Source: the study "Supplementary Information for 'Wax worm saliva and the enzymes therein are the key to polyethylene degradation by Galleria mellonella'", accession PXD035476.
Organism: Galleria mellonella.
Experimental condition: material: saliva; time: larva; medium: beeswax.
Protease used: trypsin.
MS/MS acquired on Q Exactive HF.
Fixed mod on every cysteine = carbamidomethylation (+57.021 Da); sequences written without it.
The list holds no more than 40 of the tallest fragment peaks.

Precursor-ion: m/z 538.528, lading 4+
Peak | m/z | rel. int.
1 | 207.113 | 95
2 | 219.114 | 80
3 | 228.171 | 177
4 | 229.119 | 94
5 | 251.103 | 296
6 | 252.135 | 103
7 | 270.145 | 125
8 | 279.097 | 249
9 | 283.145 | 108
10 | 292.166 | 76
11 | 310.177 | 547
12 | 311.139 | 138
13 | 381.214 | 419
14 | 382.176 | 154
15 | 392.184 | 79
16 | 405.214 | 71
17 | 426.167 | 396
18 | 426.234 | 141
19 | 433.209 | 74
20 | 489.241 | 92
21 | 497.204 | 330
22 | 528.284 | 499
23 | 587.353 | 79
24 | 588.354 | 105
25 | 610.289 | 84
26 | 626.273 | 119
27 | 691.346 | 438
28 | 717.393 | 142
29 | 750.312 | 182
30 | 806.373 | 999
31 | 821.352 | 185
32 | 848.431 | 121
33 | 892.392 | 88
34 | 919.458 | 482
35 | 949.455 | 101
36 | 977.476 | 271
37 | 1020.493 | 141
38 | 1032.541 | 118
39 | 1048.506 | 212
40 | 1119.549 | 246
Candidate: VKPTAYGMEAALIDYFAYK
Conf.: 99%
Mods: none
Chemical formula: C102H151N21O28S
Bonds covered: 12 of 18
Measured neutral mass: 2150.083 Da
Stretches of unproven order: V1-K2, P3-G7, Y18-K19
Interpreted peaks: 219.114 internal FA; 228.171 b2; 229.119 internal ID; 251.103 internal DY-CO; 252.135 internal PTA-H2O; 270.145 internal PTA; 279.097 internal DY; 283.145 internal YF-CO; 292.166 y2-H2O; 310.177 y2; 311.139 internal YF; 381.214 y3; 382.176 internal YFA; 392.184 internal IDY; 426.167 internal DYF; 433.209 internal PTAY; 489.241 b9++; 497.204 internal DYFA; 528.284 y4; 691.346 y5; 717.393 b7; 806.373 y6; 848.431 b8; 919.458 y7; 977.476 b9; 1032.541 y8; 1048.506 b10; 1119.549 b11